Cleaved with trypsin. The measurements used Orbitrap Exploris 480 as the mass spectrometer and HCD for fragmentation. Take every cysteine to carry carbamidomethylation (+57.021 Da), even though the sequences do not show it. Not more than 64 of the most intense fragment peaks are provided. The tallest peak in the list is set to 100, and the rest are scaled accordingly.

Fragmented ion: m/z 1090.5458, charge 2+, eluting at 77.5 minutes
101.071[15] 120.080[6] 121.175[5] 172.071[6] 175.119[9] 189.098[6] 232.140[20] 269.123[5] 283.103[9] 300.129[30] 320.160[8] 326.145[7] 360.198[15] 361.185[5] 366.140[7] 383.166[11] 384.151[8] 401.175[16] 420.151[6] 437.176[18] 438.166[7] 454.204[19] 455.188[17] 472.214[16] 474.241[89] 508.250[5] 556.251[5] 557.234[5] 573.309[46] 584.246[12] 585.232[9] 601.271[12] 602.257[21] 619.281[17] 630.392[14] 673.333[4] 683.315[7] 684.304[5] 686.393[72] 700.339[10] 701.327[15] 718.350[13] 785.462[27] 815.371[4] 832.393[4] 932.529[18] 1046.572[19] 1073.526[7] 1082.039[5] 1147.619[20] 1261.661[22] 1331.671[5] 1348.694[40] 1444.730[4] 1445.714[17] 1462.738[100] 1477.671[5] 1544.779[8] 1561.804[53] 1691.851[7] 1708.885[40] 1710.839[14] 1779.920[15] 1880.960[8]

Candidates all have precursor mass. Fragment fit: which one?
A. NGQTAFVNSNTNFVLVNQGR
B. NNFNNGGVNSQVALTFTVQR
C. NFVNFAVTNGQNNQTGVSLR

Result: A, NGQTAFVNSNTNFVLVNQGR.

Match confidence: 0.99
Assigned peaks:
175.119 → y1
232.140 → y2
360.198 → y3
474.241 → y4
573.309 → y5
686.393 → y6
785.462 → y7
932.529 → y8
1046.572 → y9
1147.619 → y10
1261.661 → y11
1348.694 → y12
1462.738 → y13
1561.804 → y14
1708.885 → y15
1779.920 → y16
1880.960 → y17
172.071 → b2
300.129 → b3
401.175 → b4
472.214 → b5
619.281 → b6
718.350 → b7
832.393 → b8
1331.671 → y12-17
1444.730 → y13-18
1445.714 → y13-17
1544.779 → y14-17
1691.851 → y15-17
283.103 → b3-17
383.166 → b4-18
384.151 → b4-17
454.204 → b5-18
455.188 → b5-17
601.271 → b6-18
602.257 → b6-17
700.339 → b7-18
701.327 → b7-17
815.371 → b8-17
1477.671 → b14-17
1082.039 → precursor-17^2+
320.160 → internal TAF
361.185 → internal FVN
101.071 → Imm-Q
120.080 → Imm-F